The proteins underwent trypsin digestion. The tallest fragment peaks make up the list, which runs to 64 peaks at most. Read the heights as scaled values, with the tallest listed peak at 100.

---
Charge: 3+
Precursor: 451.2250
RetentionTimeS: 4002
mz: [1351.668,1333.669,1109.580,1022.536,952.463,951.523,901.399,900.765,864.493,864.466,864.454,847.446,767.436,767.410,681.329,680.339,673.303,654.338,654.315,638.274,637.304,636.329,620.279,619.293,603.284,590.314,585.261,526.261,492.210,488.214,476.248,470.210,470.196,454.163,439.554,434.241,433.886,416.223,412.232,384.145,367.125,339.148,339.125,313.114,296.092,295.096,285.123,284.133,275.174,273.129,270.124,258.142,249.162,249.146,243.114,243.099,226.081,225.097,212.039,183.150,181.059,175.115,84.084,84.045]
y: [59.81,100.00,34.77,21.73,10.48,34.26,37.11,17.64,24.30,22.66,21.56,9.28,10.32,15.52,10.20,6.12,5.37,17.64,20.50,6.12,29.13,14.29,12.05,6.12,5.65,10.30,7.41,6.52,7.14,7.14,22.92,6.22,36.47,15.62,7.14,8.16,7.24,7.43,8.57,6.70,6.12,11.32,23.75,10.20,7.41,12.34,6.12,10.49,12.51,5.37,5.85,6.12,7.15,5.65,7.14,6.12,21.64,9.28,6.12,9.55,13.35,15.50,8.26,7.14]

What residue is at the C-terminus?
Lysine (K)

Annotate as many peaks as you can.
275.174 (y2 +QK), 412.232 (y3 +H), 654.338 (y5 +QN), 767.410 (y6 +I), 864.466 (y7 +P), 476.248 (y8++ +S), 1022.536 (y9 +A), 1109.580 (y10 +S), 488.214 (b5), 585.261 (b6 +P), 603.284 (b11++), 258.142 (y2-NH3), 637.304 (y5-NH3), 847.446 (y7-NH3), 225.097 (b2-H2O), 226.081 (b2-NH3), 313.114 (b3-NH3), 384.145 (b4-NH3), 470.196 (b5-H2O), 680.339 (b7-H2O), 681.329 (b7-NH3), 1351.668 (precursor), 84.045 (immonium Q-NH3)

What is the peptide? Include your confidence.
QNSASPIQNHQK (confident)

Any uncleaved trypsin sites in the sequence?
No missed cleavages.